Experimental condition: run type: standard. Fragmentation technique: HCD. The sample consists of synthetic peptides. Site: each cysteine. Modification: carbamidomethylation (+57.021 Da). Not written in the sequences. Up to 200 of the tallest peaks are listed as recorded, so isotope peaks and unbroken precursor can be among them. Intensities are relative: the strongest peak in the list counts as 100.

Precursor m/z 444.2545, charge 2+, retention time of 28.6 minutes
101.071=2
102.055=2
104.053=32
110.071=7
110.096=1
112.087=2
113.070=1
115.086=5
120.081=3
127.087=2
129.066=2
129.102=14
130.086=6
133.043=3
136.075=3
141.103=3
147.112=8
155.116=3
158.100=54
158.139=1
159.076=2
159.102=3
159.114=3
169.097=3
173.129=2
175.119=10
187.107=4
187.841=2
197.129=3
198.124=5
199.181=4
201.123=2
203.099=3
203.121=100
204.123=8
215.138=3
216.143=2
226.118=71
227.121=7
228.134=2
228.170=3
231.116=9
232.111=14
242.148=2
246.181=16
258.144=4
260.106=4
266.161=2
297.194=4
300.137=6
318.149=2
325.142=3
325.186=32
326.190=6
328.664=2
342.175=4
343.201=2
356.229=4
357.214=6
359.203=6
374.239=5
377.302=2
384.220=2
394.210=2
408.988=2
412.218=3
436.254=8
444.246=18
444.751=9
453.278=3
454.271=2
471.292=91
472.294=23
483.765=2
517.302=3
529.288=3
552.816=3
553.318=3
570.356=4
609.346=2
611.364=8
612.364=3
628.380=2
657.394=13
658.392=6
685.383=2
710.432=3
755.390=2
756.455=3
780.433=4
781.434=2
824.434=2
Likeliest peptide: MVSVPQVK
Posterior probability: 99%
Chemical formula: C39H70N10O11S; Calculated monoisotopic mass: 886.4946 Da; Error: -0.2 ppm; Matched intensity: 66%; Cleavages seen: 7 of 7; Observed mass: 886.494 Da
Assigned peaks:
101.07,Imm-Q
104.05,Imm-M
129.10,y1-H2O
130.09,y1-NH3
147.11,y1
159.11,int(VS-CO)
169.10,int(VS-H2O)
187.11,int(VS)
197.13,int(VP)
198.12,int(PQ-CO)
203.12,a2
204.12,a2+i
226.12,int(PQ)
227.12,int(PQ)+i
228.13,int(QV)
228.17,y2-H2O
231.12,b2
246.18,y2
300.14,b3-H2O
318.15,b3
325.19,int(VPQ)
326.19,int(VPQ)+i
356.23,y3-H2O
357.21,y3-NH3
374.24,y3
412.22,int(SVPQ)
453.28,y4-H2O
454.27,y4-NH3
471.29,y4
472.29,y4+i
570.36,y5
657.39,y6
658.39,y6+i
756.46,y7